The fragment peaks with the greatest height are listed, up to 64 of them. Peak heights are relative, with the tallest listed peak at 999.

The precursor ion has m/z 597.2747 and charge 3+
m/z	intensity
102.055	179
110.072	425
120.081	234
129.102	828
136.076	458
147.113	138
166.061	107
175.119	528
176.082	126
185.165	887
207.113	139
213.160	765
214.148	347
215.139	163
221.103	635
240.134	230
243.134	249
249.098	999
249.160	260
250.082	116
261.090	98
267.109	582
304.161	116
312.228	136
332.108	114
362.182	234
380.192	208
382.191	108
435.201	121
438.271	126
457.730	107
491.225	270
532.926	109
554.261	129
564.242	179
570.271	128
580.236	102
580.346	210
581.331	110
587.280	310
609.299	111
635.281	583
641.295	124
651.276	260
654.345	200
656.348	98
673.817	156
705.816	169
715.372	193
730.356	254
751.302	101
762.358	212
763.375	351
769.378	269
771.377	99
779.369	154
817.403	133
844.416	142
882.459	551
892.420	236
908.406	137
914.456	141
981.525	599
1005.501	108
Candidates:
- EHLEM(ox)ELEKAEMER | 0.99
Precursor mass error: +0.0 ppm; Bonds covered: 12 of 13; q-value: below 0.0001; Protein match: Kinectin (KTN1, Q86UP2); Protein positions: 1207-1220; Species: Homo sapiens; Precursor neutral mass: 1788.802 Da; Order not fixed by the main ion series: M5-E6
Peak annotations: 249.098: b(2)-H2O, 635.281: y(5), 267.109: b(2), 175.119: y(1), 110.072: imm(H), 763.375: y(6), 491.225: b(4)-H2O, 730.356: y(12)-CH4SO++, 892.420: y(7), 362.182: b(3)-H2O, 762.358: y(12)++, 380.192: b(3), 102.055: a(1), 564.242: y(4), 705.816: y(11)++, 673.817: y(11)-CH4SO++, 554.261: y(13)+++, 641.295: y(10)++, 435.201: y(3), 304.161: y(2), 609.299: y(10)-CH4SO++, 1005.501: y(8), 382.191: y(6)++

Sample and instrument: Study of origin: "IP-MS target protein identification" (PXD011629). Conditions of this sample: material: SDS-PAGE gel band of immunoprecipitate; treatment: immunoprecipitation with monoclonal antibody; extract: antibody pull-down, in-gel digest. The protein sample was treated with trypsin for digestion. Fragmentation technique: HCD.